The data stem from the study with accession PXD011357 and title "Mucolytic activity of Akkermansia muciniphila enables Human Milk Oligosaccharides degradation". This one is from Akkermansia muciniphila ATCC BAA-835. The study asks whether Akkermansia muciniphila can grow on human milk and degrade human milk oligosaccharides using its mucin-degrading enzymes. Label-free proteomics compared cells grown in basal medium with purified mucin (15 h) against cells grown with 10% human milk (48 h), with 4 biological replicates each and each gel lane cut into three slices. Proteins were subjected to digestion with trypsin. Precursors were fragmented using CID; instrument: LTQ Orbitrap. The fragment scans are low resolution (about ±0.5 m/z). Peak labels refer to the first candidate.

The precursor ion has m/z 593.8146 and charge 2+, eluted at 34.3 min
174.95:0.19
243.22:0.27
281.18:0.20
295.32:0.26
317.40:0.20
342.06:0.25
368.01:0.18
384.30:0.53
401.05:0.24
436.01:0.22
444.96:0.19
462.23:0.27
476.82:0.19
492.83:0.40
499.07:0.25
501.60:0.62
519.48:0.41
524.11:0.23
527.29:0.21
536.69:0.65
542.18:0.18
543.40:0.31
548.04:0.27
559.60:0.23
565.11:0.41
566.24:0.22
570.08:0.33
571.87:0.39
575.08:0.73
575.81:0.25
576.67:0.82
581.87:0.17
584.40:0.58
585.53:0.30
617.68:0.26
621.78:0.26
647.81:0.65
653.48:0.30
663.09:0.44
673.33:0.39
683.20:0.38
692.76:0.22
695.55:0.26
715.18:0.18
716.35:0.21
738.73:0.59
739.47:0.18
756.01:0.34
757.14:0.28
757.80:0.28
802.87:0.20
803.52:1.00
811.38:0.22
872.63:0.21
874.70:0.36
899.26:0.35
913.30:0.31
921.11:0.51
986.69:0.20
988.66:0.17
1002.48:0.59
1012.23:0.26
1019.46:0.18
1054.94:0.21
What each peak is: y1+ +R 174.95; y6+ 803.52; y7+ +A 874.70; y8+ +Q 1002.48; b4+ 384.30; b8+ 899.26; b3-H2O+ 295.32; b7-NH3+ 811.38
Proposed peptide: AIQAWEEALR [98%]
Mods: none
Chemical formula: C53H83N15O16
Calculated mass: 1185.6142 Da
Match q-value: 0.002
Measured neutral mass: 1185.615 Da
Residues whose order the peaks leave open: A1-I2, W5-A8